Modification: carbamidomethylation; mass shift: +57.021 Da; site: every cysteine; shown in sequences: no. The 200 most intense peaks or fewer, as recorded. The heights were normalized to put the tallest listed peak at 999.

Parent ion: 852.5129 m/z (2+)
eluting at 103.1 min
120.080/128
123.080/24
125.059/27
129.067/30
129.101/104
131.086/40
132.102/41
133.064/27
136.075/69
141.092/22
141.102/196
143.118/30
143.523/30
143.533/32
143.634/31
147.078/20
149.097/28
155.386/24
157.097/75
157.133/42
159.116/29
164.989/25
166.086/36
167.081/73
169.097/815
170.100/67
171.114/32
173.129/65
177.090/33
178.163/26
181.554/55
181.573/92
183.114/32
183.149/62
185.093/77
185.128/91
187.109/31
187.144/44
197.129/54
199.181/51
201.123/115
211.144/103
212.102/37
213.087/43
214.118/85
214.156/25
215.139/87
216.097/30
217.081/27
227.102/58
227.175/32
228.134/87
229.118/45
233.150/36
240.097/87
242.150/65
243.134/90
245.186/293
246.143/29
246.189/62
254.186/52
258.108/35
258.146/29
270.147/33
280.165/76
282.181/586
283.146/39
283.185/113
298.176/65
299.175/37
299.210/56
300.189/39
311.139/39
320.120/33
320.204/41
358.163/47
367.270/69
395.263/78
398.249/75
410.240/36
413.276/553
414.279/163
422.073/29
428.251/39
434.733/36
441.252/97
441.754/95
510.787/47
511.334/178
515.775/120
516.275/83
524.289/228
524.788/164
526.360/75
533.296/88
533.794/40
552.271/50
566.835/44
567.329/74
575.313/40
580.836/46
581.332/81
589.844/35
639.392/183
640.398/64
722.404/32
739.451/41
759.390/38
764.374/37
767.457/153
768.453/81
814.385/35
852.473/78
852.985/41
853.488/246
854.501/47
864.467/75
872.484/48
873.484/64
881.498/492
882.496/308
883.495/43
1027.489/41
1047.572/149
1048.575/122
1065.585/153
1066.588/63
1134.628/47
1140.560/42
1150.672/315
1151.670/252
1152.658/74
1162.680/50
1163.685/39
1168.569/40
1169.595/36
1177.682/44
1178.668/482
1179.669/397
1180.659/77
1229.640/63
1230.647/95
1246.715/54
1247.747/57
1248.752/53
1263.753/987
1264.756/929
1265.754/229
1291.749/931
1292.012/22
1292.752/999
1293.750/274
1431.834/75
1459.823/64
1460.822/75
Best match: RQIIQQNPSLLPALL
Probability: 99%
Monoisotopic mass: 1703.0094 Da
Precursor mass error: +1.1 ppm
Matched intensity: 62%
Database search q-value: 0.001
Precursor neutral mass: 1703.011 Da
Cleavage: one end was not made by the enzyme
Order taken from the database: R1-I3, P8-S9, P12-A13
Annotation: 132.102 is y1, 245.186 is y2, 413.276 is y4, 526.360 is y5, 398.249 is b3, 511.334 is b4, 639.392 is b5, 767.457 is b6, 881.498 is b7, 441.252 is b7 2+, 1065.585 is b9, 533.296 is b9 2+, 1178.668 is b10, 589.844 is b10 2+, 1291.749 is b11, 1459.823 is b13, 227.175 is y2-H2O, 395.263 is y4-H2O, 864.467 is b7-NH3, 1047.572 is b9-H2O, 524.289 is b9-H2O 2+, 580.836 is b10-H2O 2+, 581.332 is b10-NH3 2+, 1150.672 is a10, 1263.753 is a11, 280.165 is int(PSL-H2O), 282.181 is int(LPA), 298.176 is int(PSL), 246.189 is y2 M+1, 283.185 is int(LPA) M+1, 414.279 is y4 M+1, 441.754 is b7 2+ M+1, 524.788 is b9-H2O 2+ M+1, 533.794 is b9 2+ M+1, 640.398 is b5 M+1, 882.496 is b7 M+1, 883.495 is b7 M+2, 1048.575 is b9-H2O M+1, 1066.588 is b9 M+1, 1151.670 is a10 M+1, 1179.669 is b10 M+1, 1264.756 is a11 M+1, 1265.754 is a11 M+2, 1292.752 is b11 M+1, 1293.750 is b11 M+2, 1460.822 is b13 M+1

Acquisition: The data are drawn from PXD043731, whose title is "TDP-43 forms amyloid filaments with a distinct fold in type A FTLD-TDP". The sample under study is from Homo sapiens. Protein digestion was performed with chymotrypsin. Recorded with HCD fragmentation (instrument: Orbitrap Eclipse).